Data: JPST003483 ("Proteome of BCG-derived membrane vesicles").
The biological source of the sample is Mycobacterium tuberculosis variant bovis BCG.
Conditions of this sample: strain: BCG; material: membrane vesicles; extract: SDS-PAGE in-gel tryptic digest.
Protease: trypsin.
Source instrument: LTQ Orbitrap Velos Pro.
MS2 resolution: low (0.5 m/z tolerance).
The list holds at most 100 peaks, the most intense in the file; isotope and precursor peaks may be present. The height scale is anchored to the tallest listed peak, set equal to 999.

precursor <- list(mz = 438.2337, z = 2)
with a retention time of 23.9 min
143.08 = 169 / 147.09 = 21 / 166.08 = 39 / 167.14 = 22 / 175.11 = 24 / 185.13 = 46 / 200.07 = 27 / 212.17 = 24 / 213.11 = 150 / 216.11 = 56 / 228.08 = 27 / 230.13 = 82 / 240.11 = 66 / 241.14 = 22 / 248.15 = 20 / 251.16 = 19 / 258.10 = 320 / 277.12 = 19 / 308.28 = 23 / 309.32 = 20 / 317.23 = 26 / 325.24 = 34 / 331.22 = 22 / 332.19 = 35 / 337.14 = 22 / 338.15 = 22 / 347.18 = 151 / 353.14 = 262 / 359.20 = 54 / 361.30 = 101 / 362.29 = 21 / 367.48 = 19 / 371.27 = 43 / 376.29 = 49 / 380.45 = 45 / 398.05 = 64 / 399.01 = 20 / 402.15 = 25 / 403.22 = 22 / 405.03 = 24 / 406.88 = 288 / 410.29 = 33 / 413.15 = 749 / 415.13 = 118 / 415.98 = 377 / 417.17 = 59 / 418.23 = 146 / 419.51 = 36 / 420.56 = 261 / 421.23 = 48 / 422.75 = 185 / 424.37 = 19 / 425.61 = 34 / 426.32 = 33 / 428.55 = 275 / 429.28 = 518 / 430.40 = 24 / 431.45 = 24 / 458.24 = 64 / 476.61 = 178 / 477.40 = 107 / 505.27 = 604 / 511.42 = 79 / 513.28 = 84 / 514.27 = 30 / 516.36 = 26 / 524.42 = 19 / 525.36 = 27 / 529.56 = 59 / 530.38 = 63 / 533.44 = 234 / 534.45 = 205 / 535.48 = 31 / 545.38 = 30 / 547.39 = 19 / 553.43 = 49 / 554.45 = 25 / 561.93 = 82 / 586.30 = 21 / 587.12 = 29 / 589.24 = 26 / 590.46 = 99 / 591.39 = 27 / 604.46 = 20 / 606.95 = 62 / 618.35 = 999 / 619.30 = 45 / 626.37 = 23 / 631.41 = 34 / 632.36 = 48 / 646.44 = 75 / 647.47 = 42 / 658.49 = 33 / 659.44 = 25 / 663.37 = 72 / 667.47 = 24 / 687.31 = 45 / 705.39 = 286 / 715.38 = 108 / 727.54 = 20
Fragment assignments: y1 (175.11), y3 (347.18), y4 (418.23), y5 (505.27), y6 (618.35), y7 (705.39), b2 (258.10), b3 (371.27), b4 (458.24), b6 (586.30), a1 (143.08), a2 (230.13), y7 2+ or b3-H2O (353.14), prec-H2O 2+ (429.28), y6 isotope (619.30)
Match: [+57.0215]-LSLSAGDR (0.85)
Modifications: carbamidomethylation on the N-terminus
Elemental formula: C35H62N12O14
Theoretical neutral mass: 874.4508 Da
Mass error: +2.3 ppm
Backbone bonds with an ion: 7 of 7
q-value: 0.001
Residues the ladder does not order: none